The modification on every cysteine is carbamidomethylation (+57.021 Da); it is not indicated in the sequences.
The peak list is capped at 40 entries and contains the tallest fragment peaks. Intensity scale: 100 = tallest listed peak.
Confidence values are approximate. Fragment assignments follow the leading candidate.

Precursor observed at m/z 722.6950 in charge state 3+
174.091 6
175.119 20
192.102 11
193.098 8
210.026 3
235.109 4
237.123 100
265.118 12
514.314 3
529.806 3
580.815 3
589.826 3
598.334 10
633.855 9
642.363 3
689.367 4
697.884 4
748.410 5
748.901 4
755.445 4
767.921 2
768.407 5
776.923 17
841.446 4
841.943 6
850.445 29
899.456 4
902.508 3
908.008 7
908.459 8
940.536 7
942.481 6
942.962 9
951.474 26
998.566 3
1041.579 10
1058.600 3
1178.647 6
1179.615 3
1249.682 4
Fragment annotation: 237.12 a2+, 850.45 y15++, 951.47 y17++, 175.12 y1+, 776.92 y14++, 265.12 b2+, 1041.58 y9-NH3+, 598.33 y10++, 942.96 y17-NH3++, 633.86 y11++, 940.54 y8-NH3+, 841.94 y15-NH3++, 942.48 y17-H2O++, 1178.65 y10-NH3+, 748.41 y13++, 768.41 y14-NH3++, 689.37 y12-NH3++, 697.88 y12++, 841.45 y15-H2O++, 755.45 y6-NH3+, 1249.68 y11-NH3+, 899.46 y16-NH3++, 529.81 y9++, 589.83 y10-NH3++, 642.36 y5-NH3+, 514.31 y4-NH3+, 1058.60 y9+, 767.92 y14-H2O++
Best candidate: TYSDFGTQAHTGQLQSIRR
ID confidence: confident, 99%
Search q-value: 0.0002; Stretches of unproven order: T1-Y2, S3-D4, T11-R18

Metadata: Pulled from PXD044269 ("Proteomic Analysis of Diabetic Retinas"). Taxon: Mus musculus. Conditions of this sample: strain: C57BL/6J; material: retina; extract: global proteome (no glycan enrichment). The proteins were cleaved with trypsin. MS instrument: LTQ Orbitrap Velos | fragmentation: HCD.